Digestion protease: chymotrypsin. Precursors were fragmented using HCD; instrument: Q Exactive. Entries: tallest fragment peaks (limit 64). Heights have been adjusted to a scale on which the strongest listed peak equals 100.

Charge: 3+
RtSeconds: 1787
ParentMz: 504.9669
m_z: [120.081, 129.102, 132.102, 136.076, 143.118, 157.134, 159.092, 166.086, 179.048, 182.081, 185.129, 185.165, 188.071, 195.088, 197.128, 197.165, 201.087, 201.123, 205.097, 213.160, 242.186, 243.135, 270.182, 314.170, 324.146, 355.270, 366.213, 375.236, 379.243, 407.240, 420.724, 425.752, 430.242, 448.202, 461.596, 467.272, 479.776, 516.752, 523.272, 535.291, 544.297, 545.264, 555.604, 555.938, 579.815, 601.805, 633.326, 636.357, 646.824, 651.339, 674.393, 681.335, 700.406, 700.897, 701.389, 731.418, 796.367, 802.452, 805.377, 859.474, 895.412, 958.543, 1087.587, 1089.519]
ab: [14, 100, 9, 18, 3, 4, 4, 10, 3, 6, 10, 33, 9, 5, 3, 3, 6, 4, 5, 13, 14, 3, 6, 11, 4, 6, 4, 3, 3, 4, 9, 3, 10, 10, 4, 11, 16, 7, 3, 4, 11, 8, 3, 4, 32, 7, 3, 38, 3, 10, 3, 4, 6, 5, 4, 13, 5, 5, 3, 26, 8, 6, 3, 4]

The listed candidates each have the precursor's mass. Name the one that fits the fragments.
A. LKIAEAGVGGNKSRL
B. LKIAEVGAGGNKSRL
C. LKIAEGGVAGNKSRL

Candidate B. b and y ion matches: 14 for A, 17 for B and 12 for C.

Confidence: firm, 99%
Matched peaks: y_1 132.102, b_2 242.186, int. IAE 314.170, b_3 355.270, y_7++ 366.213, y_3 375.236, y_9++ 430.242, y_14+++ 467.272, y_10++ 479.776, y_11-H2O++ 535.291, y_11++ 544.297, y_12++ 579.815, y_13++ 636.357, y_6 674.393, y_14++ 700.406, y_7 731.418, y_8 802.452, y_9 859.474, y_10 958.543, y_11 1087.587